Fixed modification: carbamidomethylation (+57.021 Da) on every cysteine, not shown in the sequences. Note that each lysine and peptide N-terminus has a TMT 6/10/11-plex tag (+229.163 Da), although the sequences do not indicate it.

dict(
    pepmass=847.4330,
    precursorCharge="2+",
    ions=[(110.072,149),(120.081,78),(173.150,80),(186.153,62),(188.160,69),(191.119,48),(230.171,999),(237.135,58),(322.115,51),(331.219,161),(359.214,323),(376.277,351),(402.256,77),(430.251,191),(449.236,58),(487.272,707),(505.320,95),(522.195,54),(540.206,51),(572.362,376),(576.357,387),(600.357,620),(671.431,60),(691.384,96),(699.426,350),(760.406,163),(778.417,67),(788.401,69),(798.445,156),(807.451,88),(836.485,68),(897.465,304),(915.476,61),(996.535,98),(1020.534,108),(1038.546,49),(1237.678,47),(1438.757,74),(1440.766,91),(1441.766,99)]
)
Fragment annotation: 376.277 [y1 +K]; 505.320 [y2 +E]; 576.357 [y3 +A]; 691.384 [y4 +D]; 359.214 [b1 +E]; 430.251 [b2 +A]; 487.272 [b3 +G]; 600.357 [b4 +I]; 699.426 [b5 +V]; 836.485 [b6 +H]; 760.406 [y5-H3PO4]; 897.465 [y6-H3PO4]; 449.236 [y6-H3PO4 2+]; 996.535 [y7-H3PO4]; 1237.678 [y10-H3PO4]; 1020.534 [b8-H3PO4]; 331.219 [a1]; 402.256 [a2]; 572.362 [a4]; 671.431 [a5]; 798.445 [precursor-H3PO4 2+]; 237.135 [internal VH]; 110.072 [imm. H]; 230.171 [whole tag]
Candidates:
- EAGIVHS[Phospho]DAEK (prob. 99%)
Formula: C64[13C]8H119N16[15N]2O26P; Monoisotopic mass: 1692.8490 Da; Precursor error: +1.5 ppm; Protein: Pinin (Pnn, O35691); Measured neutral mass: 1692.851 Da; Order not shown by the fragments: none

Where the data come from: The sample comes from Mus musculus. Sample details: strain: C57BL/6J; material: pancreatic islets.